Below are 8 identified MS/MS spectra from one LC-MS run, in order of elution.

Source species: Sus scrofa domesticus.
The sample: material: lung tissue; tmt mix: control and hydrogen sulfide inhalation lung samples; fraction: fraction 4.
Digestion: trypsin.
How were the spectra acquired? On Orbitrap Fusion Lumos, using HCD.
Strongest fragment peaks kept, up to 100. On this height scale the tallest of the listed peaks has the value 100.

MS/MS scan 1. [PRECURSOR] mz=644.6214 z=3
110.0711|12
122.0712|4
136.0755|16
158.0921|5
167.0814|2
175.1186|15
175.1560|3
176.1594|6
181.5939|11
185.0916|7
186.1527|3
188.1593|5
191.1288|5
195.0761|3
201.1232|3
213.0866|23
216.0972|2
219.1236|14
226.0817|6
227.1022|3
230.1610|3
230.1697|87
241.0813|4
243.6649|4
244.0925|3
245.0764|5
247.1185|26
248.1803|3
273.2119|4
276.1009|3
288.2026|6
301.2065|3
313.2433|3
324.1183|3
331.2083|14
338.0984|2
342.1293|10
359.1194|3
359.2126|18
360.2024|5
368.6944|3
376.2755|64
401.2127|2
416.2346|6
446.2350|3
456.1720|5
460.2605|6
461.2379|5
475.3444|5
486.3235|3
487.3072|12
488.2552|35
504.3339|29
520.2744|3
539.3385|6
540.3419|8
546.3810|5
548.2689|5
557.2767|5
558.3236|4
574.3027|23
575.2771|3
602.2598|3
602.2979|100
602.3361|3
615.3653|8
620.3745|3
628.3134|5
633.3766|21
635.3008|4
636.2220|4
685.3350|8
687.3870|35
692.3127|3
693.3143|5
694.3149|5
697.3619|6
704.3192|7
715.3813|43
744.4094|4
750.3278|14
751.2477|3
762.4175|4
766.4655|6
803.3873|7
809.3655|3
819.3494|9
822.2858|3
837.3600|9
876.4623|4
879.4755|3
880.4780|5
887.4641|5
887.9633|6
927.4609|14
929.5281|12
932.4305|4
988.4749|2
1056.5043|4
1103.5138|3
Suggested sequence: [TMT6plex]-AC[Carbamidomethyl]SSDSYEVEEDGVR (confidence 0.90)
Peaks accounted for:
* 230.1697 = cleaved tag
* 136.0755 = imm(Y)
* 175.1186 = y1
* 750.3278 = b5
* 331.2083 = y3
* 837.3600 = b6
* 819.3494 = b6-18
* 803.3873 = y7
* 704.3192 = y6
* 461.2379 = b2
* 548.2689 = b3
* 158.0921 = y1-17
* 273.2119 = a1
* 635.3008 = b4
* 932.4305 = y8
* 446.2350 = y4
* 575.2771 = y5
* 301.2065 = b1
* 809.3655 = a6
* 520.2744 = a3
Probably mixed in: [TMT6plex]-EENLPDENEEQK[TMT6plex] (3+), giving y1 376.2755, b2 488.2552, y2 504.3339, b3 602.2979, y3 633.3766, b4 715.3813, y4 762.4175, y5 876.4623, b6 927.4609, b7 1056.5043

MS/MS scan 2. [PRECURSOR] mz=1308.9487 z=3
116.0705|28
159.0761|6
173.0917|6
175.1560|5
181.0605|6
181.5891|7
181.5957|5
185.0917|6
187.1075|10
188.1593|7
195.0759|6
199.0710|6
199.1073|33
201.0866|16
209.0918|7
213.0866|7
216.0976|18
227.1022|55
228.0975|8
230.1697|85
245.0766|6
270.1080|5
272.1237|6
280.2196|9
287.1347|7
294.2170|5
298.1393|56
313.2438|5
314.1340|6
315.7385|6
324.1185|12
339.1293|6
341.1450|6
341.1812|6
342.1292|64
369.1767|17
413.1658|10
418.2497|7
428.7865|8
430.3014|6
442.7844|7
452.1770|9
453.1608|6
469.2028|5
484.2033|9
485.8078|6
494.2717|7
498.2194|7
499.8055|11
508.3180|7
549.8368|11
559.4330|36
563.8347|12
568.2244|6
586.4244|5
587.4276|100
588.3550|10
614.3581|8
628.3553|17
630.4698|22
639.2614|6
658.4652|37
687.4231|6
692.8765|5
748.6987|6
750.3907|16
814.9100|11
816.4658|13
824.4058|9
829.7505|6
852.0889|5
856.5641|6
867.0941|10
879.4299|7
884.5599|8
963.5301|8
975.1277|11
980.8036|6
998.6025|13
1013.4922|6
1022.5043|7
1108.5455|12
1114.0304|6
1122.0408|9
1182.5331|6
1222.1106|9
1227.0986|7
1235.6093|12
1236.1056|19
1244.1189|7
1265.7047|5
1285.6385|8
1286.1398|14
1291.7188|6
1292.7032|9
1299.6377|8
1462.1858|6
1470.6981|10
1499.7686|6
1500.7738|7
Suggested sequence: [TMT6plex]-K[TMT6plex]APENQEEDEEERAELNQPEDPEAAESSAGAP (confidence 0.90)
Peaks accounted for:
* 587.4276 = b1
* 230.1697 = cleaved tag
* 342.1292 = int(PED)
* 298.1393 = int(APE)
* 658.4652 = b2
* 559.4330 = a1
* 116.0705 = y1
* 630.4698 = a2
* 1236.1056 = b17^2+i
* 216.0976 = int(SAG)
* 369.1767 = int(PEAA)
* 628.3553 = b7^2
* 750.3907 = b9^2
* 998.6025 = b5
* 324.1185 = int(PED-18)
* 563.8347 = b6^2
* 1235.6093 = b17^2
* 814.9100 = b10^2
* 499.8055 = b5^2
* 413.1658 = int(DPEA)
* 187.1075 = y2
* 1122.0408 = b15^2
* 1299.6377 = b18^2
* 884.5599 = b4
* 498.2194 = int(PEAAE)
* 442.7844 = b4^2
* 879.4299 = b11^2
* 287.1347 = int(SAGA)
* 1227.0986 = b17-17^2
* 1500.7738 = b9+i
* 1499.7686 = b9
* 272.1237 = int(EAA)
* 856.5641 = a4
* 341.1450 = int(PEN)
* 1013.4922 = b13-17^2
* 568.2244 = int(PEDPE)
* 639.2614 = int(PEDPEA)
* 294.2170 = b1^2
* 692.8765 = b8^2
* 469.2028 = int(PENQ)

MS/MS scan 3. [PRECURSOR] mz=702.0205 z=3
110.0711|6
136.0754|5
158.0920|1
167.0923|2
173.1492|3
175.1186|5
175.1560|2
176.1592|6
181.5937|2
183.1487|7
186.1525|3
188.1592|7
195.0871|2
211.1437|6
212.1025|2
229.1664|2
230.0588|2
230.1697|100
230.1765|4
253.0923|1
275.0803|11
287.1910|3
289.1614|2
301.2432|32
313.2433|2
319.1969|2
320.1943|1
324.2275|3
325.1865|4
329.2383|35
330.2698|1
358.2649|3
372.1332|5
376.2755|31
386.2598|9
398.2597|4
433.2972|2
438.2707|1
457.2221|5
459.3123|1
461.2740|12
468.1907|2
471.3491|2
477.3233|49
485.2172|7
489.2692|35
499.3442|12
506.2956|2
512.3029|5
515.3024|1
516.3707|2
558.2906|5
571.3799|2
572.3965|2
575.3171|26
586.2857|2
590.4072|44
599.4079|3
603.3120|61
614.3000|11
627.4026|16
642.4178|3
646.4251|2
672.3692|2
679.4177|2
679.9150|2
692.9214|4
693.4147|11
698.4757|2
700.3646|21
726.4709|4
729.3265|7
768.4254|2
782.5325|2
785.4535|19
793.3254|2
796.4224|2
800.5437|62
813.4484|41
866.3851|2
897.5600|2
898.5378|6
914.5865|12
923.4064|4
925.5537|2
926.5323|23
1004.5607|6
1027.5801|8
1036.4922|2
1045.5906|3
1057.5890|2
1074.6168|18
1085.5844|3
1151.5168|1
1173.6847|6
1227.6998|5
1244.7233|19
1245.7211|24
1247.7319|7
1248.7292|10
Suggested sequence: [TMT6plex]-GVIQVYDLGHDGQGM[Oxidation]NR (confidence 0.90)
Peaks accounted for:
* 230.1697 = cleaved tag
* 627.4026 = b4
* 499.3442 = b3
* 614.3000 = y6-64
* 386.2598 = b2
* 729.3265 = y7-64
* 1004.5607 = b7
* 110.0711 = imm(H)
* 136.0754 = imm(Y)
* 175.1186 = y1
* 726.4709 = b5
* 923.4064 = y9-64
* 358.2649 = a2
* 287.1910 = b1
* 599.4079 = a4
* 698.4757 = a5
* 1036.4922 = y10-64
* 289.1614 = y2
* 866.3851 = y8-64
* 471.3491 = a3
* 793.3254 = y7
* 158.0920 = y1-17
* 1151.5168 = y11-64
Probably mixed in: [TMT6plex]-VC[Carbamidomethyl]NPIITK[TMT6plex] (2+), giving y1 376.2755, y2 477.3233, b2 489.2692, y3 590.4072, b3 603.3120, b4 700.3646, y5 800.5437, b5 813.4484, y6 914.5865, b6 926.5323, b7 1027.5801, y7 1074.6168

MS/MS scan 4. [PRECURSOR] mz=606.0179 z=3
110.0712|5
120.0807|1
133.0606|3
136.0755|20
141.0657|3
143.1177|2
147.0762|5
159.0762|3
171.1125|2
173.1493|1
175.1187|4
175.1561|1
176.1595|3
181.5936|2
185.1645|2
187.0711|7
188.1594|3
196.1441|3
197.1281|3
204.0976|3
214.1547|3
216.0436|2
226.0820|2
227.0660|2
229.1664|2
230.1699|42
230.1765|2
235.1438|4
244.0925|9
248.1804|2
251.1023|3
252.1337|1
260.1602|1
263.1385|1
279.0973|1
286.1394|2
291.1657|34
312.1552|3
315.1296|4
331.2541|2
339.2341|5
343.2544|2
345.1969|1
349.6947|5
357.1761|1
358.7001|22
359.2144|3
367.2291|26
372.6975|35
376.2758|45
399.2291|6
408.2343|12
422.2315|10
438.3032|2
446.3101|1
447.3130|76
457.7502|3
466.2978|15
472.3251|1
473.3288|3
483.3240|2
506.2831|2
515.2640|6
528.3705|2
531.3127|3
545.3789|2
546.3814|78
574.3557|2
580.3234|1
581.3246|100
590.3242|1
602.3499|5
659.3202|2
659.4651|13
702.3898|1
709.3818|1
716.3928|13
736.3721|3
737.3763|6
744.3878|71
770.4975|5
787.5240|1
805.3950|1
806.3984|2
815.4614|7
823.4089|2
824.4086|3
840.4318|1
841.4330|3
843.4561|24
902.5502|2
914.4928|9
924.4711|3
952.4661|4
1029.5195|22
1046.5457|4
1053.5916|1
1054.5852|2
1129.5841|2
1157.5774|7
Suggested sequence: [TMT6plex]-HVDYVADQIVAK[TMT6plex] (confidence 0.99)
Peaks accounted for:
* 581.3246 = b3
* 546.3814 = y3
* 447.3130 = y2
* 744.3878 = b4
* 376.2758 = y1
* 230.1699 = cleaved tag
* 372.6975 = b4^2
* 291.1657 = b3^2
* 367.2291 = b1
* 843.4561 = b5
* 1029.5195 = b7
* 136.0755 = imm(Y)
* 466.2978 = b2
* 659.4651 = y4
* 716.3928 = a4
* 422.2315 = b5^2
* 244.0925 = int(DQ)
* 914.4928 = b6
* 815.4614 = a5
* 187.0711 = int(AD)
* 1157.5774 = b8
* 515.2640 = b7^2
* 339.2341 = a1
* 110.0712 = imm(H)
* 770.4975 = y5-17
* 315.1296 = int(ADQ)
* 235.1438 = int(YV-28)
* 457.7502 = b6^2
* 159.0762 = int(AD-28)
* 251.1023 = int(DY-28)
* 286.1394 = int(VAD)
* 438.3032 = a2
* 143.1177 = int(VA-28)
* 902.5502 = y6
* 171.1125 = int(VA)
* 1129.5841 = a8
* 528.3705 = y3-18
* 787.5240 = y5
* 263.1385 = int(YV)
* 279.0973 = int(DY)
* 357.1761 = int(DQI)

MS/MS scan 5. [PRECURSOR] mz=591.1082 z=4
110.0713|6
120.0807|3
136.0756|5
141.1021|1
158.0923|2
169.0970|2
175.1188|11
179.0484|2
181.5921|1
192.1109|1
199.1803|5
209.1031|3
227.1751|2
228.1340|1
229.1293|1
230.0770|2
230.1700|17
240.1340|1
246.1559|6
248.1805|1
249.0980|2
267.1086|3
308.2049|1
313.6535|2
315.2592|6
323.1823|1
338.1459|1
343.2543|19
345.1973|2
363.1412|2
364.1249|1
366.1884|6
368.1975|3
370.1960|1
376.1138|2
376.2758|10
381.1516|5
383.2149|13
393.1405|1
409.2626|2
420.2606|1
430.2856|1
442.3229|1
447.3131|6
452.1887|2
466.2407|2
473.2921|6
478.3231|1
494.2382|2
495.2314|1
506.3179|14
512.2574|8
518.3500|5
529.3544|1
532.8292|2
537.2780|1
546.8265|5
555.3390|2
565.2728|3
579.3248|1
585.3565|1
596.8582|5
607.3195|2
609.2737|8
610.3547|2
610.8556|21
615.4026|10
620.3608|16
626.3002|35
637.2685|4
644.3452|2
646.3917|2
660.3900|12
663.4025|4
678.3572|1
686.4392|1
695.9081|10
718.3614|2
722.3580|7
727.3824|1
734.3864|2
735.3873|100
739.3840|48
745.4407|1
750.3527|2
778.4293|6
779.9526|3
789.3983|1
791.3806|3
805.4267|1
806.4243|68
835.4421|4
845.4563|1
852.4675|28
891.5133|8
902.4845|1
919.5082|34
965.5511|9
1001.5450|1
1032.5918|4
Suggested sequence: [TMT6plex]-K[TMT6plex]TEQFQVAVSVAPAAK[TMT6plex] (confidence 0.90)
Peaks accounted for:
* 610.8556 = b6^2
* 230.1700 = cleaved tag
* 660.3900 = b7^2
* 615.4026 = y4
* 695.9081 = b8^2
* 376.2758 = y1
* 447.3131 = y2
* 473.2921 = b4^2
* 546.8265 = b5^2
* 518.3500 = y3
* 779.9526 = b10-18^2
* 120.0807 = imm(F)
* 409.2626 = b3^2
* 308.2049 = y4^2
* 430.2856 = y2-17
* 745.4407 = b9^2
* 686.4392 = y5
Probably mixed in: [TMT6plex]-IYNDALIINEHAR (3+), giving y1 175.1188, y2 246.1559, y3 383.2149, b2 506.3179, y4 512.2574, b3 620.3608, y5 626.3002, b4 735.3873, y6 739.3840, b5 806.4243, y7 852.4675, b6 919.5082, y8 965.5511, b7 1032.5918

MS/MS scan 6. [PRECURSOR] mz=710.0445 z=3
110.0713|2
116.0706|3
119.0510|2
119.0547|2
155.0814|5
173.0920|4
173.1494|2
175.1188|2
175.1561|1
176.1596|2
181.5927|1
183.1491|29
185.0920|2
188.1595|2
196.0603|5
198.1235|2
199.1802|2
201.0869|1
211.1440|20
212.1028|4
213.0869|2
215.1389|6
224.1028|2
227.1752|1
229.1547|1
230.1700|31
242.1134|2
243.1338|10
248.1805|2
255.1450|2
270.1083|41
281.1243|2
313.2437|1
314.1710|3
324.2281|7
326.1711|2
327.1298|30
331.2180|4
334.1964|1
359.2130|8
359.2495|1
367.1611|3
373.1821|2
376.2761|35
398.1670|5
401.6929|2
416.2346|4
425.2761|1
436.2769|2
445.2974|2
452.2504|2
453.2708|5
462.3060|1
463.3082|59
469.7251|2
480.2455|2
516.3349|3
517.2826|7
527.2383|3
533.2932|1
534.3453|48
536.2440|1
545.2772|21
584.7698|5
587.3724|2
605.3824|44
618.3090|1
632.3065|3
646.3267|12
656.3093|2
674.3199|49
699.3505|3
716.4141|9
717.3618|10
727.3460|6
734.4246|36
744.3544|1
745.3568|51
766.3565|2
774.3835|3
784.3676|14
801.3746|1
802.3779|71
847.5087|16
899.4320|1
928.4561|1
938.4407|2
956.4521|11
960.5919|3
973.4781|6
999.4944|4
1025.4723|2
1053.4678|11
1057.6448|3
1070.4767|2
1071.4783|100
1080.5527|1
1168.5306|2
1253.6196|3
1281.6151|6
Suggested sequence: [TMT6plex]-EGEEAGPGDPLLEAASK[TMT6plex] (confidence 0.99)
Peaks accounted for:
* 1071.4783 = b9
* 802.3779 = b6
* 463.3082 = y2
* 745.3568 = b5
* 674.3199 = b4
* 534.3453 = y3
* 605.3824 = y4
* 270.1083 = int(PGD)
* 734.4246 = y5
* 376.2761 = y1
* 230.1700 = cleaved tag
* 327.1298 = int(GPGD)
* 183.1491 = int(PL-28)
* 545.2772 = b3
* 211.1440 = int(PL)
* 847.5087 = y6
* 784.3676 = b6-18
* 646.3267 = a4
* 956.4521 = b8
* 1053.4678 = b9-18
* 717.3618 = a5
* 243.1338 = int(LE)
* 716.4141 = y5-18
* 359.2130 = b1
* 324.2281 = int(PLL)
* 517.2826 = a3
* 727.3460 = b5-18
* 1281.6151 = b11
* 215.1389 = int(LE-28)
* 453.2708 = int(PLLE)
* 155.0814 = int(GP)
* 212.1028 = int(GPG)
* 416.2346 = b2
* 173.0920 = int(EA-28)
* 331.2180 = a1
* 774.3835 = a6
* 1057.6448 = y8
* 1253.6196 = a11
* 516.3349 = y3-18
* 960.5919 = y7
* 367.1611 = int(PGDP)
* 314.1710 = int(LEA)
* 185.0920 = int(DP-28)
* 1168.5306 = b10
* 656.3093 = b4-18
* 587.3724 = y4-18
* 480.2455 = int(PGDPL)
* 445.2974 = y2-18
* 326.1711 = int(DPL)
* 938.4407 = b8-18
* 199.1802 = int(LL-28)
* 213.0869 = int(DP)
* 227.1752 = int(LL)
* 899.4320 = b7
* 928.4561 = a8
* 201.0869 = int(EA)
* 359.2495 = y1-17

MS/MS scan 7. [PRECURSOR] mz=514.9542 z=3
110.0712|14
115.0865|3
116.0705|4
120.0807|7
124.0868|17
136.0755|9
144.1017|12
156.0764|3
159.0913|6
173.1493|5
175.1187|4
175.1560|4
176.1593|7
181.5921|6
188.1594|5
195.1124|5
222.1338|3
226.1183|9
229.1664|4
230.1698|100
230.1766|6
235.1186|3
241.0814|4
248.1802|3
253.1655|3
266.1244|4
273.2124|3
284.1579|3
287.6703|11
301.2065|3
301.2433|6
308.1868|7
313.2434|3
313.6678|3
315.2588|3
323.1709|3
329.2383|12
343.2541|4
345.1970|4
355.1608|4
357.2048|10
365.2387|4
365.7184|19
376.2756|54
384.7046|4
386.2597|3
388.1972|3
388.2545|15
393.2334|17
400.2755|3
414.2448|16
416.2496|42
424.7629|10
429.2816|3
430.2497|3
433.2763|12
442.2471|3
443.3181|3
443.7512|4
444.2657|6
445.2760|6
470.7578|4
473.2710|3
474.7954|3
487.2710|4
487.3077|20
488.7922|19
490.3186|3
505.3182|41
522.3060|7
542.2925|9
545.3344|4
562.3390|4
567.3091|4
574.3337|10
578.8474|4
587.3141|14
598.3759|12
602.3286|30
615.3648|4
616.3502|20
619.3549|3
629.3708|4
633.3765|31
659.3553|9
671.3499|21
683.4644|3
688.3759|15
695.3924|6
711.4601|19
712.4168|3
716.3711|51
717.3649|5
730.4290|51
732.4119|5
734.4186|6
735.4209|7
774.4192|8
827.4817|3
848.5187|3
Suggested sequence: [TMT6plex]-WWNPPQEK[TMT6plex] (confidence 0.99)
Peaks accounted for:
* 230.1698 = cleaved tag
* 376.2756 = y1
* 730.4290 = y4
* 716.3711 = b3
* 416.2496 = b1
* 505.3182 = y2
* 633.3765 = y3
* 602.3286 = b2
* 616.3502 = y3-17
* 487.3077 = y2-18
* 365.7184 = y4^2
* 414.2448 = y5^2
* 388.2545 = a1
* 688.3759 = a3
* 574.3337 = a2
* 357.2048 = y4-17^2
* 226.1183 = int(PQ)
* 308.1868 = y3-18^2
* 159.0913 = imm(W)
* 195.1124 = int(PP)
* 615.3648 = y3-18
* 355.1608 = int(PQE)
* 827.4817 = y5
* 712.4168 = y4-18
* 253.1655 = y2^2
* 323.1709 = int(PPQ)

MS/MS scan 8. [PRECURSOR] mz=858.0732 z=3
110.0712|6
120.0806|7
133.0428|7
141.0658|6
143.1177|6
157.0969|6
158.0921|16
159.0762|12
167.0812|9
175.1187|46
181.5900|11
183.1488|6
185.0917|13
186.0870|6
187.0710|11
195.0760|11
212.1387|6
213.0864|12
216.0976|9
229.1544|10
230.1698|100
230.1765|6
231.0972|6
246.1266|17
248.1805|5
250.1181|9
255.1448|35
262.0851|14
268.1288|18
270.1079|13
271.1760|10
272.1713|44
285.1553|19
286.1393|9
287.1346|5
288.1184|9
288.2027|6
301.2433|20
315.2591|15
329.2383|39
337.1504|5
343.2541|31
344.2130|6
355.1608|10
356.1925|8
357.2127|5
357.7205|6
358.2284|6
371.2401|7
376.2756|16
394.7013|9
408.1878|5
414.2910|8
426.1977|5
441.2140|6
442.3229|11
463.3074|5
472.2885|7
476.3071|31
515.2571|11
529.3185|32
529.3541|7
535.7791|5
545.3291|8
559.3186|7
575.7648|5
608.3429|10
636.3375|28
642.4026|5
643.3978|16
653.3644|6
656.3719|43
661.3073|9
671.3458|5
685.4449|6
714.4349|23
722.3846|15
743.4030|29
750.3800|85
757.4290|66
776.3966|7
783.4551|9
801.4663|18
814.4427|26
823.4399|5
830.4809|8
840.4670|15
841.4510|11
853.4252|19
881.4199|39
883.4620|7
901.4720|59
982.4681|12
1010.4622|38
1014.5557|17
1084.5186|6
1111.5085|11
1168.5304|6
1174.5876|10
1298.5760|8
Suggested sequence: [TMT6plex]-VFC[Carbamidomethyl]NMETGETC[Carbamidomethyl]ISASPSTVPR (confidence 0.99)
Peaks accounted for:
* 230.1698 = cleaved tag
* 750.3800 = b4
* 901.4720 = y9
* 175.1187 = y1
* 272.1713 = y2
* 656.3719 = y6
* 881.4199 = b5
* 329.2383 = b1
* 1010.4622 = b6
* 255.1448 = y2-17
* 476.3071 = b2
* 743.4030 = y7
* 636.3375 = b3
* 814.4427 = y8
* 301.2433 = a1
* 853.4252 = a5
* 268.1288 = int(PST-18)
* 1014.5557 = y10
* 158.0921 = y1-17
* 722.3846 = a4
* 262.0851 = int(TC[Carbamidomethyl])
* 185.0917 = int(SP)
* 270.1079 = int(ETG-18)
* 159.0762 = int(TG)
* 213.0864 = int(ET-18)
* 982.4681 = a6
* 1111.5085 = b7
* 187.0710 = int(GE)
* 608.3429 = a3
* 1174.5876 = y11
* 288.1184 = int(ETG)
* 167.0812 = int(SP-18)
* 286.1393 = int(PST)
* 120.0806 = imm(F)
* 472.2885 = y4
* 559.3186 = y5
* 883.4620 = y9-18
* 133.0428 = imm(C(cam))
* 371.2401 = y3
* 157.0969 = int(SP-28)
* 1168.5304 = b8
* 141.0658 = int(TG-18)
* 231.0972 = int(ET)